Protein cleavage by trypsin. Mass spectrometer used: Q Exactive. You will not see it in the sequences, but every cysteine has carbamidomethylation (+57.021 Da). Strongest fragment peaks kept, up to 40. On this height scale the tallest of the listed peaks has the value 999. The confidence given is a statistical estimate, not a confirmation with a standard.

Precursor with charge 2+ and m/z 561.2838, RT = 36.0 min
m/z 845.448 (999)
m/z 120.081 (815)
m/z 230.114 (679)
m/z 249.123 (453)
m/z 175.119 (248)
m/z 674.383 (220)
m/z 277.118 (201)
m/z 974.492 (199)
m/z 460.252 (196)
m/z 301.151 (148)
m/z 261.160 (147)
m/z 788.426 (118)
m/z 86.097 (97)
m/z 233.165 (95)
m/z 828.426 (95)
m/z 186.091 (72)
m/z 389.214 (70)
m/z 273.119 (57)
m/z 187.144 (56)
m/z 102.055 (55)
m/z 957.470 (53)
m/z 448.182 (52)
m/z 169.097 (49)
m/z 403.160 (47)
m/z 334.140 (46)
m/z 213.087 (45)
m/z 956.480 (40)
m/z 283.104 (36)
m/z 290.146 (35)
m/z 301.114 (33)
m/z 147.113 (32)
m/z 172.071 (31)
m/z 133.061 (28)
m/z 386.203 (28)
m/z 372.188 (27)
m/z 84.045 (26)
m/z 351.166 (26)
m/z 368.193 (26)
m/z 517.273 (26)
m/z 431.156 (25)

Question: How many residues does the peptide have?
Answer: Residue count: 10.

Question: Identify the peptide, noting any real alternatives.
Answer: FEGNITAVDR
Estimated confidence: confident, 99%
Other candidates: none

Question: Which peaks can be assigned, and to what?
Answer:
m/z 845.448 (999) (y8)
m/z 120.081 (815) (imm. F)
m/z 230.114 (679) (unknown)
m/z 249.123 (453) (a2)
m/z 175.119 (248) (y1)
m/z 674.383 (220) (y6)
m/z 277.118 (201) (b2)
m/z 974.492 (199) (y9)
m/z 460.252 (196) (y4)
m/z 301.151 (148) (unknown)
m/z 261.160 (147) (unknown)
m/z 788.426 (118) (y7)
m/z 86.097 (97) (imm. L/I)
m/z 233.165 (95) (unknown)
m/z 828.426 (95) (y8-NH3)
m/z 186.091 (72) (unknown)
m/z 389.214 (70) (y3)
m/z 273.119 (57) (y2-NH3)
m/z 187.144 (56) (unknown)
m/z 102.055 (55) (imm. E)
m/z 957.470 (53) (y9-NH3)
m/z 448.182 (52) (b4)
m/z 169.097 (49) (unknown)
m/z 403.160 (47) (unknown)
m/z 334.140 (46) (b3)
m/z 213.087 (45) (unknown)
m/z 956.480 (40) (y9-H2O)
m/z 283.104 (36) (int EGN-H2O)
m/z 290.146 (35) (y2)
m/z 301.114 (33) (int EGN)
m/z 147.113 (32) (unknown)
m/z 172.071 (31) (int GN)
m/z 133.061 (28) (unknown)
m/z 386.203 (28) (y7-NH3++)
m/z 372.188 (27) (y3-NH3)
m/z 84.045 (26) (imm. E-H2O)
m/z 351.166 (26) (unknown)
m/z 368.193 (26) (unknown)
m/z 517.273 (26) (unknown)
m/z 431.156 (25) (b4-NH3)

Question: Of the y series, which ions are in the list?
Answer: y1, y2, y3, y4, y6, y7, y8 and y9.

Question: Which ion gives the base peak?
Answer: m/z 845.448 is due to y8, that is, the last 8 residues (GNITAVDR), charge 1+.